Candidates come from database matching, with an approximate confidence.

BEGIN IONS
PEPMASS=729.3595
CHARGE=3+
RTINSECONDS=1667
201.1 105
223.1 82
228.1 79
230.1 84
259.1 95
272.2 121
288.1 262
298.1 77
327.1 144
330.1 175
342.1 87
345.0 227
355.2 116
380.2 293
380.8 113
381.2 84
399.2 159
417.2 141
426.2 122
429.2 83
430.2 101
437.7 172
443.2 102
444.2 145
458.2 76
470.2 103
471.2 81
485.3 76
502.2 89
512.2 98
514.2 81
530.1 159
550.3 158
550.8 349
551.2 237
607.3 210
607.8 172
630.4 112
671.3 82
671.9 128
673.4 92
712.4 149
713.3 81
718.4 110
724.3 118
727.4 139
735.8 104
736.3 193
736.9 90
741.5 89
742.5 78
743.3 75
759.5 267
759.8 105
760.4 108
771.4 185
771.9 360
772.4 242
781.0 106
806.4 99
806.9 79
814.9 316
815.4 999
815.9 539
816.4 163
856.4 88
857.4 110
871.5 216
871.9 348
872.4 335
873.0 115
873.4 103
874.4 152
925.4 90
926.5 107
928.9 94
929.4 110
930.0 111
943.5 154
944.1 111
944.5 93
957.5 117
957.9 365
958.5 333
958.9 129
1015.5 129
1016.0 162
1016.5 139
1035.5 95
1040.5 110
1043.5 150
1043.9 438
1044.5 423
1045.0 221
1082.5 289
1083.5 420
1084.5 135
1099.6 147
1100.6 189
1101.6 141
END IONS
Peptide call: VGDGDLSAEEIPEN(+0.98)EVSLRR 85%; anything else 15%
Elemental formula: C90H148N26O37; Matched intensity: 30%; Bonds covered: 13 of 19; Protein: Ribosomal RNA processing protein 1 homolog B (RRP1B, Q14684); Protein's organism: Homo sapiens; Order not shown by the fragments: D5-L6, P12-E13, V16-R20
Fragment annotation: {"b3": 272.2, "b5-H2O or y3-H2O": 426.2, "b5 or y3": 444.2, "y12-H2O 3+": 485.3, "y9 2+": 550.8, "y10 2+": 607.3, "y5": 630.4, "y11 2+": 671.9, "y12 2+": 736.3, "y6": 759.5, "y13 2+": 771.9, "y14 2+": 815.4, "y15 2+ or b17 2+": 871.9, "y7": 874.4, "y16 2+": 929.4, "y17 2+": 957.9, "y18 2+": 1015.5, "y19 2+": 1043.9, "y9": 1100.6, "y9 iso1": 1101.6}

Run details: The sample was taken from Homo sapiens. Proximity labeling with split TurboID in HEK293A cells co-transfected with NTD-RRP1B and CTD-PP1g, labeled with biotin for 4 h, to identify proteins near the RRP1B–PP1γ complex. Biotinylated proteins were affinity-purified and either digested on-bead or separated by SDS-PAGE. Conditions of this sample: strain: HEK293A; material: cells; genotype: co-transfected NTD-RRP1B and CTD-PP1g split TurboID; treatment: biotin labeling; time: 4 h biotin labeling; extract: streptavidin affinity purification, on-bead digestion. Digestion of the proteins employed trypsin. Fragment spectra were generated by HCD and measured on LTQ Orbitrap. Fragment m/z values are accurate only to about 0.5.